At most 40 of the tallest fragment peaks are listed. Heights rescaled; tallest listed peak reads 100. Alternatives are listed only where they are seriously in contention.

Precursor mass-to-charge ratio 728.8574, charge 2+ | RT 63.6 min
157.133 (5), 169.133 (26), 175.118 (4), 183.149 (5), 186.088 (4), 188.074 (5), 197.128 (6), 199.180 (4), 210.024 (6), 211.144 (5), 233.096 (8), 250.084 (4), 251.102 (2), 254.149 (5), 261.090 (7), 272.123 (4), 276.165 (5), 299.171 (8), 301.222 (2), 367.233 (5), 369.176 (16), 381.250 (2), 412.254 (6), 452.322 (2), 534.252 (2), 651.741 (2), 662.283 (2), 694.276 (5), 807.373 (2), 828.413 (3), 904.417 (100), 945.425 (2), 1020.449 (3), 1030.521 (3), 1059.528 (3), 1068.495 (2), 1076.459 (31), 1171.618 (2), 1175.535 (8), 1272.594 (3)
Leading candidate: AIPVGDPLC[Carbamidomethyl]EETR
Confidence: very high
Chemical formula: C61H101N17O22S
Ions assigned:
157.133 5 a2
169.133 26 PV-28 internal
175.118 4 y1
183.149 5 IP-28 internal
186.088 4 none
188.074 5 none
197.128 6 PV internal
199.180 4 none
210.024 6 none
211.144 5 IP internal
233.096 8 none
250.084 4 none
251.102 2 none
254.149 5 PVG internal
261.090 7 none
272.123 4 VGD internal
276.165 5 y2
299.171 8 none
301.222 2 none
367.233 5 IPVG internal
369.176 16 PVGD internal
381.250 2 b4
412.254 6 none
452.322 2 none
534.252 2 y4
651.741 2 none
662.283 2 none
694.276 5 y5
807.373 2 y6
828.413 3 none
904.417 100 y7
945.425 2 none
1020.449 3 none
1030.521 3 none
1059.528 3 none
1068.495 2 none
1076.459 31 y9
1171.618 2 none
1175.535 8 y10
1272.594 3 y11

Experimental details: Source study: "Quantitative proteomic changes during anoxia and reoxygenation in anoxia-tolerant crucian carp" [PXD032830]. The sample: organism: Carassius carassius. Proteins were cut into peptides with trypsin. Tandem mass spectra were obtained on Q Exactive.